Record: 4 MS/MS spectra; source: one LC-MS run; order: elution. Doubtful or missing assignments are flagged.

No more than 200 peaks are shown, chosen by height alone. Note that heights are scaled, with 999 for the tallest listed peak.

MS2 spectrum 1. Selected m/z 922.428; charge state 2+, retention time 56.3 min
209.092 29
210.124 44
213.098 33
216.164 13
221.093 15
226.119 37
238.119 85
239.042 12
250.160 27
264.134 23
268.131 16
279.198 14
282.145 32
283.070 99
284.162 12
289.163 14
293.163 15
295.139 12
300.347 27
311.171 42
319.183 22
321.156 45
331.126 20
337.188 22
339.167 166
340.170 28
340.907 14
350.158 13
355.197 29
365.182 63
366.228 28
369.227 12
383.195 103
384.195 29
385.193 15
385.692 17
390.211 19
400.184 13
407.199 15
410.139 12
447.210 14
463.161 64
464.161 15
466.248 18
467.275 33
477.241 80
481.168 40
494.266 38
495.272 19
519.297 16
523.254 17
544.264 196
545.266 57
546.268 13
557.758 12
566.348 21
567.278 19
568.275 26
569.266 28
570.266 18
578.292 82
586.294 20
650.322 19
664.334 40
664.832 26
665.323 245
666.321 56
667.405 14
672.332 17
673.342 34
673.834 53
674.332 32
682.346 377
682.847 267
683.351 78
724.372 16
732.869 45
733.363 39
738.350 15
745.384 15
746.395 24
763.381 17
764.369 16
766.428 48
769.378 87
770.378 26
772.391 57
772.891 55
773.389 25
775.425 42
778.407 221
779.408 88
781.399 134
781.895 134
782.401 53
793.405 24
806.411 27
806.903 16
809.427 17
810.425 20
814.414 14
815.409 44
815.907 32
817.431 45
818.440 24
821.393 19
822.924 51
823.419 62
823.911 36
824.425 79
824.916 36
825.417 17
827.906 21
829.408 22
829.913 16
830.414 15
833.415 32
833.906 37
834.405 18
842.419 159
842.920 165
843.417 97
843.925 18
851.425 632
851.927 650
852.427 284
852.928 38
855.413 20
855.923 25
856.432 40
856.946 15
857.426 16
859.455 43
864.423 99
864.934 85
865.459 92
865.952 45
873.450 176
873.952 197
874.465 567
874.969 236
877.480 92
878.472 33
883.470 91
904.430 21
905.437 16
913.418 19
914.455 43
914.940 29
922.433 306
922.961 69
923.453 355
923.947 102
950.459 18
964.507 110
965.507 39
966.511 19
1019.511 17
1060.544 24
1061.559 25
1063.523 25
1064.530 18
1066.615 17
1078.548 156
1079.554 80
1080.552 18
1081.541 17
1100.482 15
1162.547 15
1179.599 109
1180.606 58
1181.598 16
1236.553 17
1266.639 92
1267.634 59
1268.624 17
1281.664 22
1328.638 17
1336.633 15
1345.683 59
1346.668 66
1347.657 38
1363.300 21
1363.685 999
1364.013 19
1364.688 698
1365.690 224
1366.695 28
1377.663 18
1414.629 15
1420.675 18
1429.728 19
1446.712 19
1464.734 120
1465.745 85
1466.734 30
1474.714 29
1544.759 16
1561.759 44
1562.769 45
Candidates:
* TT(+79.97)PTPSTNSVLSTSTNR	85%
* T(+79.97)TPTPSTNSVLSTSTNR	15%
Backbone bonds with an ion: 14 of 16
Observed mass: 1842.841 Da
Ion assignments (first sequence): [(1363.69, "y13"), (1364.69, "y13 iso1"), (682.35, "y13^2"), (922.43, "precursor^2"), (682.85, "y13^2 iso1"), (665.32, "y6"), (1365.69, "y13 iso2"), (778.41, "y7"), (1078.55, "y10"), (781.90, "y15^2 iso1"), (781.40, "y15^2"), (1464.73, "y14"), (964.51, "y9"), (1179.60, "y11"), (383.20, "b4-H3PO4"), (283.07, "b2"), (877.48, "y8"), (1266.64, "y12"), (779.41, "y7 iso1"), (1465.75, "y14 iso1"), (578.29, "y5"), (1079.55, "y10 iso1"), (477.24, "y4"), (683.35, "y13^2 iso2"), (1346.67, "y13-NH3"), (463.16, "b4-H2O"), (1345.68, "y13-H2O"), (1267.63, "y12 iso1"), (1180.61, "y11 iso1"), (772.39, "y15-H2O^2"), (666.32, "y6 iso1"), (772.89, "y15-H2O^2 iso1"), (673.83, "y13-NH3^2"), (782.40, "y15^2 iso2"), (732.87, "y14^2"), (481.17, "b4"), (965.51, "y9 iso1"), (673.34, "y13-H2O^2"), (674.33, "y13-NH3^2 iso1"), (282.15, "b3-H3PO4"), (384.20, "b4-H3PO4 iso1"), (1366.70, "y13 iso3"), (773.39, "y15-H2O^2 iso2"), (1060.54, "y10-H2O"), (390.21, "y3"), (966.51, "y9 iso2"), (1446.71, "y14-H2O"), (567.28, "b6-H3PO4"), (913.42, "precursor-H2O^2"), (1080.55, "y10 iso2"), (1544.76, "y15-NH3"), (464.16, "b4-H2O iso1"), (289.16, "y2"), (400.18, "int PSTN")]

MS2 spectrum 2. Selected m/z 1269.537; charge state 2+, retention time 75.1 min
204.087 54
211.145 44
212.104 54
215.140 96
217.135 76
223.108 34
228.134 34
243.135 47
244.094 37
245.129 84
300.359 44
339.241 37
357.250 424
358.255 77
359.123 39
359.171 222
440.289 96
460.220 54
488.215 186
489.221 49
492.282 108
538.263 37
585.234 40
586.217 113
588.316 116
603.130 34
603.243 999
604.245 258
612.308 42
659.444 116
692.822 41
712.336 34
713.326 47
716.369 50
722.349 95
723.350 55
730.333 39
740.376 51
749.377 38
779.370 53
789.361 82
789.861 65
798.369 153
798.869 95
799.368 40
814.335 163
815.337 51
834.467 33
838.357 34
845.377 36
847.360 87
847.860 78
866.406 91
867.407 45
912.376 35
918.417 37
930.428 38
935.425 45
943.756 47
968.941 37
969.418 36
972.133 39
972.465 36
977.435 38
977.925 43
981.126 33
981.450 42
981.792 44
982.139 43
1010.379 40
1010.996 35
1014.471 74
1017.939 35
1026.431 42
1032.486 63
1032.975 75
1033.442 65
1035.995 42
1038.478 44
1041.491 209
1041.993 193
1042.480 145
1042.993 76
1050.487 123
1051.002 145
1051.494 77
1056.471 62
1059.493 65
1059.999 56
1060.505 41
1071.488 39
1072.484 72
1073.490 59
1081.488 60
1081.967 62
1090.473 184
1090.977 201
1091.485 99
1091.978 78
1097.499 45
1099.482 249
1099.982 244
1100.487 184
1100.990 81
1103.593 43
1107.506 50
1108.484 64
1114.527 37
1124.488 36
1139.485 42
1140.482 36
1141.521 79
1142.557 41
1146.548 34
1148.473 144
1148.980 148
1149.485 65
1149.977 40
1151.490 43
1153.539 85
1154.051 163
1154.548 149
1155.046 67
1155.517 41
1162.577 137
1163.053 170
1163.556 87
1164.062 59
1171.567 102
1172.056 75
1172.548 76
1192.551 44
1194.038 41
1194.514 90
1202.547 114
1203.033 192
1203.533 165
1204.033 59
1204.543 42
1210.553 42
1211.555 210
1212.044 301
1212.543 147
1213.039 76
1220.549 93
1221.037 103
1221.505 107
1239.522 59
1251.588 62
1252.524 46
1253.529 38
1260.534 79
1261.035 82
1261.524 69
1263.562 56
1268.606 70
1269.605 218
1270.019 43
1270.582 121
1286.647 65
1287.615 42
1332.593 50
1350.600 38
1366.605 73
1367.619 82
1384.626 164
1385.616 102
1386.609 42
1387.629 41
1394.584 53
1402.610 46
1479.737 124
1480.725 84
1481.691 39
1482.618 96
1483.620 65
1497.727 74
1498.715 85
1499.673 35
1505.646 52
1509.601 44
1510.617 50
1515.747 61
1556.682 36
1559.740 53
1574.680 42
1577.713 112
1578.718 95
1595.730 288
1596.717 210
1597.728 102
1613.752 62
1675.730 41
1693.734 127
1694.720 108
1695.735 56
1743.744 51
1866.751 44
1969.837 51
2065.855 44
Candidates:
* EIPFNEDPNPNTHS(+79.97)SGPST(+79.97)PLK	80%
* EIPFNEDPNPNTHSS(+79.97)GPST(+79.97)PLK	10%
* EIPFNEDPNPNTHS(+79.97)SGPS(+79.97)TPLK	5%
Observed mass: 2537.059 Da
Ion assignments (first sequence): [(603.24, "int PFNED"), (357.25, "y3"), (1595.73, "y15-H3PO4"), (604.25, "int PFNED iso1"), (1099.48, "y20-H3PO4^2"), (1099.98, "y20-H3PO4^2 iso1"), (359.17, "int PFN"), (488.22, "int PFNE"), (1100.49, "y20-H3PO4^2 iso2"), (1384.63, "y13-H3PO4"), (798.37, "y15-H3PO4^2"), (1148.98, "y20^2 iso1"), (1148.47, "y20^2"), (1693.73, "y15"), (215.14, "a2"), (440.29, "y4-H3PO4"), (1482.62, "y13"), (722.35, "y6"), (798.87, "y15-H3PO4^2 iso1"), (1220.55, "precursor-H3PO4^2"), (866.41, "y8"), (847.36, "y15^2"), (1153.54, "b10"), (1261.04, "precursor-H2O^2 iso1"), (1100.99, "y20-H3PO4^2 iso3"), (1260.53, "precursor-H2O^2"), (847.86, "y15^2 iso1"), (358.26, "y3 iso1"), (1072.48, "y10-H3PO4"), (1149.49, "y20^2 iso2"), (1483.62, "y13 iso1"), (1056.47, "b9"), (1073.49, "y10-H3PO4 iso1"), (723.35, "y6 iso1"), (779.37, "y7"), (1505.65, "b13"), (489.22, "int PFNE iso1"), (713.33, "b6-NH3"), (243.14, "b2"), (867.41, "y8 iso1"), (935.43, "y9-H3PO4"), (1574.68, "b14-H3PO4"), (1026.43, "y18^2"), (1139.49, "y20-H2O^2"), (692.82, "y13-H3PO4^2"), (1149.98, "y20^2 iso3"), (799.37, "y15-H3PO4^2 iso2"), (730.33, "b6"), (359.12, "int NED"), (1350.60, "b12-H2O"), (977.44, "y18-H3PO4^2"), (538.26, "y4"), (339.24, "y3-H2O"), (845.38, "b7"), (712.34, "b6-H2O"), (838.36, "y15-H2O^2")]

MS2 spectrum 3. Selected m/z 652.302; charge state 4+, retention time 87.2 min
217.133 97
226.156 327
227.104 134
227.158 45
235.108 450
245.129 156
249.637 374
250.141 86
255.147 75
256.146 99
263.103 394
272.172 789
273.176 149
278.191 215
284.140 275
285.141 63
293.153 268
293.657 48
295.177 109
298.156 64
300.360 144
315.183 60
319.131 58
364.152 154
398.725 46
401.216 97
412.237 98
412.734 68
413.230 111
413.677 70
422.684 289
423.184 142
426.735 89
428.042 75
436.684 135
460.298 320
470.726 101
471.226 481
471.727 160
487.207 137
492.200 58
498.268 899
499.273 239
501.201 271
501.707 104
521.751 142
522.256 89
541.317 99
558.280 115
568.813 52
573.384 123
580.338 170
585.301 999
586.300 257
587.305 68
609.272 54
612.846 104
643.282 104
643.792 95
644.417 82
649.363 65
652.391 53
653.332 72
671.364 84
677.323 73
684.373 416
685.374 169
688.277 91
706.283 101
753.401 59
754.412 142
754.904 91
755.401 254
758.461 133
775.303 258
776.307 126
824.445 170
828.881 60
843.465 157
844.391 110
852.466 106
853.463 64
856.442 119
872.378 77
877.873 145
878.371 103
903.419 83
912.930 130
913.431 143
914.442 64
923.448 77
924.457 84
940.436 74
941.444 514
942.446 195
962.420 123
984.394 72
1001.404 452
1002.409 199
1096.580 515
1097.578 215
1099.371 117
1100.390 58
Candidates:
* KPS(+79.97)PSES(+79.97)PEPWKPFPAVSPEPR	90%
* KPS(+79.97)PS(+79.97)ESPEPWKPFPAVSPEPR	5%
Backbone bonds with an ion: 13 of 21
Observed mass: 2605.179 Da
Ion assignments (first sequence): [(585.30, "y5"), (498.27, "y4"), (272.17, "y2"), (1096.58, "y10"), (1001.40, "b9-H3PO4"), (684.37, "y6"), (249.64, "y4^2"), (226.16, "b2"), (284.14, "int PW"), (501.20, "b9-H3PO4^2"), (293.15, "y5^2"), (775.30, "b7-H3PO4"), (586.30, "y5 iso1"), (755.40, "y7"), (499.27, "y4 iso1"), (1097.58, "y10 iso1"), (1002.41, "b9-H3PO4 iso1"), (685.37, "y6 iso1"), (245.13, "int PF"), (273.18, "y2 iso1"), (877.87, "b14^2"), (913.43, "b16-H3PO4^2 iso1"), (754.41, "y13^2"), (436.68, "b8-H3PO4^2"), (227.10, "int PE"), (912.93, "b16-H3PO4^2"), (776.31, "b7-H3PO4 iso1"), (1099.37, "b9"), (295.18, "b3-H3PO4"), (852.47, "y8"), (612.85, "y11^2"), (501.71, "b9-H3PO4^2 iso1"), (878.37, "b14^2 iso1"), (706.28, "b6"), (256.15, "int PW-CO"), (412.24, "int PWK"), (217.13, "int PF-CO"), (401.22, "y3"), (688.28, "b6-H2O"), (426.74, "y8^2"), (250.14, "y4^2 iso1"), (255.15, "y2-NH3"), (677.32, "y17^3"), (587.31, "y5 iso2"), (853.46, "y8 iso1"), (285.14, "int PW iso1"), (315.18, "int WK"), (828.88, "b14-H3PO4^2"), (293.66, "y5^2 iso1"), (227.16, "b2 iso1")]

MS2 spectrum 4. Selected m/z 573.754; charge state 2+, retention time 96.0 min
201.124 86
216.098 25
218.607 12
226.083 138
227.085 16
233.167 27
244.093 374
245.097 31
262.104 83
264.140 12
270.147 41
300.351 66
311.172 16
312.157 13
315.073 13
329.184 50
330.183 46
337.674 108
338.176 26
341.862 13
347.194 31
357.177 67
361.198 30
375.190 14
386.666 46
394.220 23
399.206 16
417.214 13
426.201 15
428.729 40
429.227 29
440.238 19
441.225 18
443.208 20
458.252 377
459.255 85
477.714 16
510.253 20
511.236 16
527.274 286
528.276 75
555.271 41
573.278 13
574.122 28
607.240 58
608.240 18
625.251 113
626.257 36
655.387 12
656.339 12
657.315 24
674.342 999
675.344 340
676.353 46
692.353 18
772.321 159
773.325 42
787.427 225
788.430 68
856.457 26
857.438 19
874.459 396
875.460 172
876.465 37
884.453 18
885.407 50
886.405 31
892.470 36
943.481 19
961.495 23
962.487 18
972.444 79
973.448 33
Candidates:
* SSSLFS(+79.97)PWR	99%
Backbone bonds with an ion: 6 of 8
Observed mass: 1145.493 Da
Ion assignments: [(674.34, "y5-H3PO4"), (874.46, "y7-H3PO4"), (458.25, "y3"), (244.09, "b3-H2O"), (675.34, "y5-H3PO4 iso1"), (527.27, "y4-H3PO4"), (787.43, "y6-H3PO4"), (875.46, "y7-H3PO4 iso1"), (772.32, "y5"), (625.25, "y4"), (337.67, "y5-H3PO4^2"), (201.12, "int SL"), (459.26, "y3 iso1"), (262.10, "b3"), (972.44, "y7"), (528.28, "y4-H3PO4 iso1"), (788.43, "y6-H3PO4 iso1"), (357.18, "b4-H2O"), (607.24, "y4-H2O"), (885.41, "y6"), (386.67, "y5^2"), (676.35, "y5-H3PO4 iso2"), (773.33, "y5 iso1"), (876.47, "y7-H3PO4 iso2"), (626.26, "y4 iso1"), (973.45, "y7 iso1"), (886.41, "y6 iso1"), (245.10, "b3-H2O iso1"), (347.19, "a4"), (361.20, "y2"), (338.18, "y5-H3PO4^2 iso1"), (961.50, "y8-H3PO4"), (394.22, "y6-H3PO4^2"), (443.21, "y6^2"), (608.24, "y4-H2O iso1"), (441.23, "y3-NH3"), (477.71, "y7-H2O^2"), (375.19, "b4"), (315.07, "int FS(+79.97)"), (264.14, "y4-H3PO4^2")]

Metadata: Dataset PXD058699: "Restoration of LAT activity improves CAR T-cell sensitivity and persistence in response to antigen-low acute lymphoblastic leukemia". The sample was sourced from Homo sapiens. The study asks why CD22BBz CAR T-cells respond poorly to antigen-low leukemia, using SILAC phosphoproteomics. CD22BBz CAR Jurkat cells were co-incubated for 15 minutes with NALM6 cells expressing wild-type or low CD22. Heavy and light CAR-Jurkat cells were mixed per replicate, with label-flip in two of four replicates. Recorded for this sample: strain: Jurkat (CD22BBz CAR clone) co-incubated with NALM6; material: cells; time: 15 min co-incubation; extract: phosphopeptides (TiO2 and Fe-NTA enrichment); fraction: high pH fraction 11. For digestion, trypsin was used. Which instrument and fragmentation? Q Exactive HF-X and HCD.